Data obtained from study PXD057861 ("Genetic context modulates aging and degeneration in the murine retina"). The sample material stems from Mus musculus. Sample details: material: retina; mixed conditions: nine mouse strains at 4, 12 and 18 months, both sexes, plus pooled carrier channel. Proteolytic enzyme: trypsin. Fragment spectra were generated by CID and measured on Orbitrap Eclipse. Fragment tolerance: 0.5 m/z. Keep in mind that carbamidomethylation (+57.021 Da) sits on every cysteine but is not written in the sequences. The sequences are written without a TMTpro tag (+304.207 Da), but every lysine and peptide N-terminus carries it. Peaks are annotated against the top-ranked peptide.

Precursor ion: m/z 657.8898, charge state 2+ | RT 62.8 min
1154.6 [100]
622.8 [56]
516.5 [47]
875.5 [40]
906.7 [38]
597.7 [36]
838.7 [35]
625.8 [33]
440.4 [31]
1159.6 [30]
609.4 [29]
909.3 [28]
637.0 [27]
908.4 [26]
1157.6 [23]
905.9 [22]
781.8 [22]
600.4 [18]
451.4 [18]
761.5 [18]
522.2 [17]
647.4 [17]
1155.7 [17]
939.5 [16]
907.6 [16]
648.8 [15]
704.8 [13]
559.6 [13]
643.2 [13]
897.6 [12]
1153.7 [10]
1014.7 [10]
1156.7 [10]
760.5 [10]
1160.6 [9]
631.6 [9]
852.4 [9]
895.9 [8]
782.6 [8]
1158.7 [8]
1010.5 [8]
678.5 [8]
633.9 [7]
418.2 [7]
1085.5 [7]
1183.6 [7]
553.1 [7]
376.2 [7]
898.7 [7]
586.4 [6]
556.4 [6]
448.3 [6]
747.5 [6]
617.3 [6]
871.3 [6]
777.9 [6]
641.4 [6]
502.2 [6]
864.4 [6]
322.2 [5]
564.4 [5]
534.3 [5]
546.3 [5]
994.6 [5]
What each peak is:
440.4: y(4)
852.4: y(8)
939.5: y(9)
376.2: b(1)
534.3: b(3)
647.4: b(4)
760.5: b(5)
875.5: b(6)
600.4: b(9)^2
1014.7: b(7)-NH3
516.5: b(7)^2 or b(3)-H2O
648.8: prec-H2O^2
Match: ASALIDRPAP
Match confidence: firm
Neutral mass: 1313.765 Da; Peptide ends: one end was not made by the enzyme